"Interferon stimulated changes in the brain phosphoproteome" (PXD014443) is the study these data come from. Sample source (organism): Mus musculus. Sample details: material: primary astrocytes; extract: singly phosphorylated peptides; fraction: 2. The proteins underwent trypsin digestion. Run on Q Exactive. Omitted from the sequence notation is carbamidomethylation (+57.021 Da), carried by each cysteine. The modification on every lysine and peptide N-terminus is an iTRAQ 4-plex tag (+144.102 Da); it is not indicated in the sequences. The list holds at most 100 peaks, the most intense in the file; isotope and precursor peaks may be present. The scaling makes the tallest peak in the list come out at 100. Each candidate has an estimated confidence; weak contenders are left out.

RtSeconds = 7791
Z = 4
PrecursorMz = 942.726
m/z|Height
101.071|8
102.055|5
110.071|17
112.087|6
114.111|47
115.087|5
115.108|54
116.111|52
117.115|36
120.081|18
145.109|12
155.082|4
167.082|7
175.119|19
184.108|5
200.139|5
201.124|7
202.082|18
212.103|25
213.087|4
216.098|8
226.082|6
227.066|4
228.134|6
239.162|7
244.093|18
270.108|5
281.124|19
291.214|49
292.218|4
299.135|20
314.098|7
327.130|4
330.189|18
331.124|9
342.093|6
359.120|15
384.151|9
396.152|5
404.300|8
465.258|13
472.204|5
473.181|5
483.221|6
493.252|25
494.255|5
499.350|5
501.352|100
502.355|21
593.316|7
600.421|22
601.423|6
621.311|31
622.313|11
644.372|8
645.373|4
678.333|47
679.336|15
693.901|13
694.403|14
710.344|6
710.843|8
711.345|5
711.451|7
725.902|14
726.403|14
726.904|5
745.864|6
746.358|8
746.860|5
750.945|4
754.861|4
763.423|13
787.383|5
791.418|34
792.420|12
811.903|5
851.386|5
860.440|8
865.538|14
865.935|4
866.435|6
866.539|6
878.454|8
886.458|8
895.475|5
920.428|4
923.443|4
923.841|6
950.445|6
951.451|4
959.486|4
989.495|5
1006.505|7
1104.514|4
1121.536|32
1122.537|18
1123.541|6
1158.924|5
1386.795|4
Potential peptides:
1) GQYQGLSQDPNSLSNLDQDLPNNM(+15.99)IHQVPIK [0.99]
Molecular formula: C156[13C]6H259N45[15N]2O54S
Calculated monoisotopic mass: 3766.8828 Da
Bond coverage: 14 of 30
Protein: UDP-glucose:glycoprotein glucosyltransferase 1 (Uggt1, Q6P5E4)
Protein's organism: Mus musculus
Measured neutral mass: 3766.875 Da
Explained peaks: [(101.07, "imm Q"), (110.07, "imm H"), (114.11, "reporter"), (115.11, "reporter"), (116.11, "reporter"), (117.12, "reporter"), (145.11, "whole tag"), (184.11, "int(PN-CO)"), (200.14, "int(NL-CO)"), (201.12, "int(LS)"), (202.08, "int(NS)"), (212.10, "int(PN)"), (213.09, "int(DP)"), (216.10, "int(SQ)"), (228.13, "int(NL)"), (244.09, "int(QD)"), (281.12, "int(PNS-H2O)"), (291.21, "y1"), (292.22, "y1 isotope"), (299.14, "int(PNS)"), (327.13, "int(DPN)"), (330.19, "b2"), (331.12, "int(SQD)"), (359.12, "int(DQD)"), (404.30, "y2"), (465.26, "a3"), (472.20, "int(LDQD)"), (473.18, "int(PNNM(+15.99))"), (493.25, "b3"), (494.26, "b3 isotope"), (501.35, "y3"), (502.36, "y3 isotope"), (593.32, "a4"), (600.42, "y4"), (601.42, "y4 isotope"), (621.31, "b4"), (622.31, "b4 isotope"), (678.33, "b5"), (679.34, "b5 isotope"), (693.90, "y11-CH4SO++"), (694.40, "y11-CH4SO++ isotope"), (711.45, "y5-NH3"), (725.90, "y11++"), (726.40, "y11++ isotope"), (726.90, "y11++ 2nd isotope"), (763.42, "a6"), (791.42, "b6"), (792.42, "b6 isotope"), (860.44, "b7-H2O"), (865.54, "y6"), (866.54, "y6 isotope"), (878.45, "b7"), (895.48, "y14-NH3++"), (1006.51, "b8"), (1104.51, "b9-NH3"), (1121.54, "b9"), (1122.54, "b9 isotope"), (1123.54, "b9 2nd isotope"), (1386.80, "y11-CH4SO")]